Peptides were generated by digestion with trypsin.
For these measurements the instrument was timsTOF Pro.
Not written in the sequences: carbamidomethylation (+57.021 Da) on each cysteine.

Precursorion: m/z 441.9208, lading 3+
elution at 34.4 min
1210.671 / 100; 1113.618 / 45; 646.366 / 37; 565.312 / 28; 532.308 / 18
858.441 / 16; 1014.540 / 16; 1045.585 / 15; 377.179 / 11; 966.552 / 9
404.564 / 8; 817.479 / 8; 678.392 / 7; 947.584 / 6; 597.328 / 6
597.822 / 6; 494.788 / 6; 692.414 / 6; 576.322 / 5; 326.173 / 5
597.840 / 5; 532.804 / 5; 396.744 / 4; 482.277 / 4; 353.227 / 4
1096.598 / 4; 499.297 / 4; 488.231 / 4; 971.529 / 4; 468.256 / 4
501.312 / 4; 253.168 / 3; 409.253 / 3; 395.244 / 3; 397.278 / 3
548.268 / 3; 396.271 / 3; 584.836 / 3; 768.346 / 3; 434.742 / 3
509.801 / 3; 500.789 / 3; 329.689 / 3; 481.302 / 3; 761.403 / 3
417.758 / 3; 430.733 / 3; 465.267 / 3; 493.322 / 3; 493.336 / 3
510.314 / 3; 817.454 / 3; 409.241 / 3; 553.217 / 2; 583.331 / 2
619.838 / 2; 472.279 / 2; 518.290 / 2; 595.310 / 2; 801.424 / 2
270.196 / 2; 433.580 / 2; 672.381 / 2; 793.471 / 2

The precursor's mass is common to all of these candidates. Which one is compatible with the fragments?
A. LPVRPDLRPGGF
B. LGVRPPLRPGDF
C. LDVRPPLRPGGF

Option A. Series b and y, matched ions: 9 for A, 2 for B and 5 for C.

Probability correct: 99%
Peak identities:
326.173	internal PDL
353.227	internal PVR
377.179	y4
468.256	internal VRPD
565.312	internal PVRPD
597.328	y11-NH3²⁺
646.366	y6
678.392	b6
761.403	y7
858.441	y8
947.584	b8
1014.540	y9
1096.598	y10-NH3
1113.618	y10
1210.671	y11